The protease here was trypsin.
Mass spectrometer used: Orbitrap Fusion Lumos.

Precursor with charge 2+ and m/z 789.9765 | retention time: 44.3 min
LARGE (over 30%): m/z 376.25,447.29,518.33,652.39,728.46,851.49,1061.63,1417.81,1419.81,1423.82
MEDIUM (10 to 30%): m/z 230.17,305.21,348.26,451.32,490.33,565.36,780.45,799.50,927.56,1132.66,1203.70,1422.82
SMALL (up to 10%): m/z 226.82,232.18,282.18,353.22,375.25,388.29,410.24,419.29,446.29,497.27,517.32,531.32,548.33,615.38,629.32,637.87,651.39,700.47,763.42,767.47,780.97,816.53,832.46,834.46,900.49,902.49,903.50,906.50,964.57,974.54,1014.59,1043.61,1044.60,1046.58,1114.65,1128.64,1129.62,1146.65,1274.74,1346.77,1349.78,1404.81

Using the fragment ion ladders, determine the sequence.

The 2+ precursor ion, m/z 789.9765, has neutral mass 1577.938 Da.

y series, reading in from the C-terminus, initial value water plus a proton (19.018):
y1 451.32: +432.30 = K(+304.21)
y2 565.36: +114.04 = N
y3 652.39: +87.03 = S
y4 780.45: +128.06 = Q
y5 851.49: +71.04 = A
y6 964.57: +113.08 = L/I
y7 1061.63: +97.06 = P
y8 1132.66: +71.03 = A
y9 1203.70: +71.04 = A
From the end of the y ladder to the whole peptide (MH+): 375.25 = A with the terminal +304.21

Stepping through the b ions from the N-terminus, beginning from a proton (1.007):
b1 376.25: +375.24 = A with the terminal +304.21
b2 447.29: +71.04 = A
b3 518.33: +71.04 = A
b4 615.38: +97.05 = P
b5 728.46: +113.08 = L/I
b6 799.50: +71.04 = A
b7 927.56: +128.06 = Q
b8 1014.59: +87.03 = S
b9 1128.64: +114.05 = N
MH+ - H2O - last b ion: 432.30 = K(+304.21)

Match = [TMTpro]-AAAPIAQSNK[TMTpro], mass (calc.) = 1577.939 Da. These steps cannot tell L from I.

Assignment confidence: 0.99
Fragment matches: 282.18 is internal-API; 305.21 is whole tag; 348.26 is a1; 353.22 is internal-AAPI; 376.25 is b1; 410.24 is internal-PIAQ; 419.29 is a2; 447.29 is b2; 451.32 is y1; 490.33 is a3; 497.27 is internal-PIAQS; 518.33 is b3; 531.32 is y7^2+; 548.33 is y2-NH3; 565.36 is y2; 615.38 is b4; 652.39 is y3; 700.47 is a5; 728.46 is b5; 763.42 is y4-NH3; 780.45 is y4; 780.97 is precursor-H2O^2+; 799.50 is b6; 834.46 is y5-NH3; 851.49 is y5; 927.56 is b7; 964.57 is y6; 1014.59 is b8; 1043.61 is y7-H2O; 1044.60 is y7-NH3; 1061.63 is y7; 1114.65 is y8-H2O; 1128.64 is b9; 1132.66 is y8; 1203.70 is y9